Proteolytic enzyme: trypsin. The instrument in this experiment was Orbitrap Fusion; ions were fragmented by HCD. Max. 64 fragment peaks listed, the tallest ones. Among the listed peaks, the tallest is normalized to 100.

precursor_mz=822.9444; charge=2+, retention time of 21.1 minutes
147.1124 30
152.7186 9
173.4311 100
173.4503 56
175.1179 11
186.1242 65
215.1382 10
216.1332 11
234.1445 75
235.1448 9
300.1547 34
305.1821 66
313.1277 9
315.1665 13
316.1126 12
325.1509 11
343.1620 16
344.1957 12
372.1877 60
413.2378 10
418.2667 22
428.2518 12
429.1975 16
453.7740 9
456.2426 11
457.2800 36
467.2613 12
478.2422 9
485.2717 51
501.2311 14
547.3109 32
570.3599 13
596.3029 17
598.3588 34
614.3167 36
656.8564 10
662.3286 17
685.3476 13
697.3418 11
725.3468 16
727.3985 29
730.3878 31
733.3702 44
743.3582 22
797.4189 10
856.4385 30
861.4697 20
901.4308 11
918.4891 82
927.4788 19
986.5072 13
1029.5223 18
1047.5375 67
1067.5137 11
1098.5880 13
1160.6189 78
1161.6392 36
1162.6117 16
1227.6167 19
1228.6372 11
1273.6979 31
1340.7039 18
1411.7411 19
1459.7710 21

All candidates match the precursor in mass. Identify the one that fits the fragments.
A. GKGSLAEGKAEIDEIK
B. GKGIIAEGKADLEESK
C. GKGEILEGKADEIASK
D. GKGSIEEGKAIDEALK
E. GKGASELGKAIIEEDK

Answer: C (GKGEILEGKADEIASK).

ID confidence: secure
Peak labels: 918.4891 (y(9)), 1160.6189 (y(11)), 234.1445 (y(2)), 1047.5375 (y(10)), 305.1821 (y(3)), 186.1242 (b(2)), 372.1877 (b(4)), 485.2717 (b(5)), 733.3702 (y(7)), 457.2800 (a(5)), 614.3167 (b(12)(2+)), 300.1547 (int GEI), 598.3588 (b(6)), 547.3109 (y(5)), 730.3878 (y(14)(2+)), 1273.6979 (y(12)), 147.1124 (y(1)), 727.3985 (b(7)), 418.2667 (y(4)), 1459.7710 (y(14)), 861.4697 (y(8)), 1411.7411 (b(14)), 1227.6167 (b(12)), 1029.5223 (y(10)-18), 1340.7039 (b(13)), 662.3286 (y(6)), 429.1975 (int ADEI), 315.1665 (int KGE), 1098.5880 (b(11)), 570.3599 (a(6)), 316.1126 (int ADE), 467.2613 (b(5)-18), 428.2518 (int KGEI), 344.1957 (a(4)), 216.1332 (y(2)-18), 413.2378 (int GEIL)